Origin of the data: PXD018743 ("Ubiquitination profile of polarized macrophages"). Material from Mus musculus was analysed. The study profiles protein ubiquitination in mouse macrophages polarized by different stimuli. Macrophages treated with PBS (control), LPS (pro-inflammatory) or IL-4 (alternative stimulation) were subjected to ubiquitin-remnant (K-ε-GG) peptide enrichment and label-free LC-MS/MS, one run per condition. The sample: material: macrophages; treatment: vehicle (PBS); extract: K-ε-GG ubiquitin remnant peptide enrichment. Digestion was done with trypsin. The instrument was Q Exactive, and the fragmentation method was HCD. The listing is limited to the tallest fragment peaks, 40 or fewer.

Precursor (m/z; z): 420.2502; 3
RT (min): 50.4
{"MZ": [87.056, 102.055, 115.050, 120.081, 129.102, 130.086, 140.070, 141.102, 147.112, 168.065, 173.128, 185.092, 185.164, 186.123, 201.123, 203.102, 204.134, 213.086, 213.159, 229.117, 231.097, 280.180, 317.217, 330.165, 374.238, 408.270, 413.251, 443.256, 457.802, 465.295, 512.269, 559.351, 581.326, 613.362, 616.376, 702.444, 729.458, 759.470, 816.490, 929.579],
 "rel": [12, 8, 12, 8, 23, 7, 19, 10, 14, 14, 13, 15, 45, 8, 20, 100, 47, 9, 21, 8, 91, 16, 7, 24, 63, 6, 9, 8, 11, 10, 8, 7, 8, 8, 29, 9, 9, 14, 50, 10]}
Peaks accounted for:
ion	m/z
y1+ +K	147.112
y2+ +G	204.134
y3+ +L	317.217
y4+ +G	374.238
y5+ +K(gg)	616.376
y6+ +L	729.458
y7+ +S	816.490
y8+ +L	929.579
y8++	465.295
b2+ +TE	231.097
b3+ +V	330.165
y1-H2O+	129.102
y1-NH3+	130.086
y2-H2O+	186.123
b2-H2O+	213.086
b5-H2O+	512.269
a2+	203.102
int. LS-CO	173.128
int. VL-CO	185.164
int. LS	201.123
int. VL	213.159
int. EV	229.117
int. LK(gg)G	413.251
immonium E	102.055
Possible identities:
#1 TEVLSLK(gg)GLGK: confident, 99%
Modified residues: a diglycine remnant of ubiquitin on K7; Formula: C55H99N15O18; Mass error: -0.4 ppm; Share of listed intensity explained: 78%; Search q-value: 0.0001; Source protein: E3 ubiquitin-protein ligase DTX3L (Dtx3l, Q3UIR3); Taxon: Mus musculus; Order not fixed by the main ion series: T1-E2